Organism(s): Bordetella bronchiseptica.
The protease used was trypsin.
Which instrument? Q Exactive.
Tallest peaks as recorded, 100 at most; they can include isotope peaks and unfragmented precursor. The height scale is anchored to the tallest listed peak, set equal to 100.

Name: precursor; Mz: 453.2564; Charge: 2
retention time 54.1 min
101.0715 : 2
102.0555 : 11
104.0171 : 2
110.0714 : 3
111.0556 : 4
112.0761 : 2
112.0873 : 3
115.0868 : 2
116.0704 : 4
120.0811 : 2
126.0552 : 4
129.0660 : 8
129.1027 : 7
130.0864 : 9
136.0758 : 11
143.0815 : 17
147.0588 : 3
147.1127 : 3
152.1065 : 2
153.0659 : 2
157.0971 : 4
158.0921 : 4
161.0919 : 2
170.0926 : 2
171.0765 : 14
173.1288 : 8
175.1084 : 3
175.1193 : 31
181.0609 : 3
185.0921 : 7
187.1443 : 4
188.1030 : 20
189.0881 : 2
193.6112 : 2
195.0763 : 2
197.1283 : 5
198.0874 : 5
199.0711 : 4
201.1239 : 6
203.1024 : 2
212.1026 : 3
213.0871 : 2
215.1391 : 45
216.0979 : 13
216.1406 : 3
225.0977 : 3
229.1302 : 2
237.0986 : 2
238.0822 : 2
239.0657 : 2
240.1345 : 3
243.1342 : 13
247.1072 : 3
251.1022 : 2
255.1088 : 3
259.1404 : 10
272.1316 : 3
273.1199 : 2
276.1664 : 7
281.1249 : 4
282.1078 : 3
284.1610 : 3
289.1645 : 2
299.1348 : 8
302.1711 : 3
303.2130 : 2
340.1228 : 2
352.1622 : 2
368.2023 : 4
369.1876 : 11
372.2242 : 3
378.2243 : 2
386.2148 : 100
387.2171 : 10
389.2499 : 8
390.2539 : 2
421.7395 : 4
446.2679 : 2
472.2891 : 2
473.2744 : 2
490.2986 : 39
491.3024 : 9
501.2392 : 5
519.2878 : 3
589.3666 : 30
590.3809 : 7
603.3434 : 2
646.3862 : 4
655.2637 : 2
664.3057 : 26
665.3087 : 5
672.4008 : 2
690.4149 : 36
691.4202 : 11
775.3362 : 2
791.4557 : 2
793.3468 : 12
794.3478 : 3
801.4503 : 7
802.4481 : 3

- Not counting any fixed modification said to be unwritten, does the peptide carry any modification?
  Nope.

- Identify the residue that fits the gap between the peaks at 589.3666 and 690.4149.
  Peak-to-peak difference 101.0483; matches threonine (T), residue mass 101.0477.

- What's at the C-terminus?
  Arginine, written R.

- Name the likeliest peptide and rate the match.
  NTTVTLTR, 0.99

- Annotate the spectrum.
  imm(R-17) 112.0873
y1-17 158.0921
y1 175.1193
a2 188.1030
b2-18 198.0874
b2-17 199.0711
b2 216.0979
y2-17 259.1404
y2 276.1664
TTV-18 internal 284.1610
b3-18 299.1348
TTV internal 302.1711
y3-17 372.2242
y3 389.2499
y3 iso1 390.2539
y4-18 472.2891
y4-17 473.2744
y4 490.2986
y4 iso1 491.3024
y5 589.3666
y6-18 672.4008
y6 690.4149
y6 iso1 691.4202
y7 791.4557
Probable co-eluting peptide: LEYDPNR (2+), giving b2 243.1342, y2 289.1645, y3 386.2148, y4 501.2392, y5 664.3057, y6 793.3468